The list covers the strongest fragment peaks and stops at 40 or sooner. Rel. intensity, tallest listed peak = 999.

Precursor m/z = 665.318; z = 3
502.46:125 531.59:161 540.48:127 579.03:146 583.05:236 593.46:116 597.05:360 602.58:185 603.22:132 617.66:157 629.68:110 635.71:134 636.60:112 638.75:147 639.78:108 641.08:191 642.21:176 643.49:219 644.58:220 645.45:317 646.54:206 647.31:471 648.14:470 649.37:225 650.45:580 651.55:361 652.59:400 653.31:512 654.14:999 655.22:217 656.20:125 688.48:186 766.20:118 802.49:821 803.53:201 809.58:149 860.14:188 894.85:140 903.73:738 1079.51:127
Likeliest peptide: TSSTSSHYNNINADLHAR[Label:13C(6)] (confidence 99%)
Modifications: a heavy SILAC label on R18; Molecular formula: C75[13C]6H126N28O31; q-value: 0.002; Source protein: MAP kinase kinase PBS2 (PBS2, P08018); Location: 36-53; Organism: Saccharomyces cerevisiae
Ions assigned:
m/z 502.46: y4
m/z 617.66: y5
m/z 802.49: y7
m/z 766.20: y13++
m/z 809.58: y14++
m/z 860.14: y15++
m/z 903.73: y16++
m/z 1079.51: b10
m/z 540.48: b10++
m/z 597.05: b11++
m/z 654.14: y11++ or b12++
m/z 688.48: y6 or b7

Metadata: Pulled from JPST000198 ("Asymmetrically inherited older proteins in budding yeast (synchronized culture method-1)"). This one is from Saccharomyces cerevisiae. For digestion, trypsin was used. Measured on LTQ Orbitrap. Low-resolution MS/MS; allow 0.5 m/z on fragment masses.